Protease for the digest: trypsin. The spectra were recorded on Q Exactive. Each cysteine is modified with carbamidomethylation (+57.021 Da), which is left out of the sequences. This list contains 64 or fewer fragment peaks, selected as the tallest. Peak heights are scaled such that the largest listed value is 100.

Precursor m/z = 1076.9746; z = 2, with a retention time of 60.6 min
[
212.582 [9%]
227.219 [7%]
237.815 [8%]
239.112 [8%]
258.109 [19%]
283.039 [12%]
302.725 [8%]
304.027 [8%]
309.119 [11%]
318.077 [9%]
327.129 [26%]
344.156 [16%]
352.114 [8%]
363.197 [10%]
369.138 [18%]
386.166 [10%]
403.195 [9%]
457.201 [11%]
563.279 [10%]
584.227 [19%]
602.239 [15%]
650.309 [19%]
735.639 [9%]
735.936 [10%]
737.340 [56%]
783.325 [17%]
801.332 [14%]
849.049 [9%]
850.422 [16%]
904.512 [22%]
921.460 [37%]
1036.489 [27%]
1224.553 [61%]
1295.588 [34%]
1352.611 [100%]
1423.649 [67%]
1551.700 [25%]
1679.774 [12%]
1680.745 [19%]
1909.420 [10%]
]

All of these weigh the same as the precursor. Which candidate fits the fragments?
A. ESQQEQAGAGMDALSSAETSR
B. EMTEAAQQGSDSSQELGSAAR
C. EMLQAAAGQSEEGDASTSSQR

(A)
b and y ions matched to peaks: 15 for A, 0 for B and 0 for C.

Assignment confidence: 0.99
Fragment ions: 363.20 (y3); 563.28 (y5); 650.31 (y6); 737.34 (y7); 850.42 (y8); 921.46 (y9); 1036.49 (y10); 1224.55 (y12); 1295.59 (y13); 1352.61 (y14); 1423.65 (y15); 1551.70 (y16); 1680.75 (y17); 602.24 (b5); 801.33 (b7); 327.13 (b3-H2O); 584.23 (b5-H2O); 783.33 (b7-H2O); 258.11 (internal-QE); 344.16 (internal-SQQ); 386.17 (internal-QQE); 457.20 (internal-QEQA)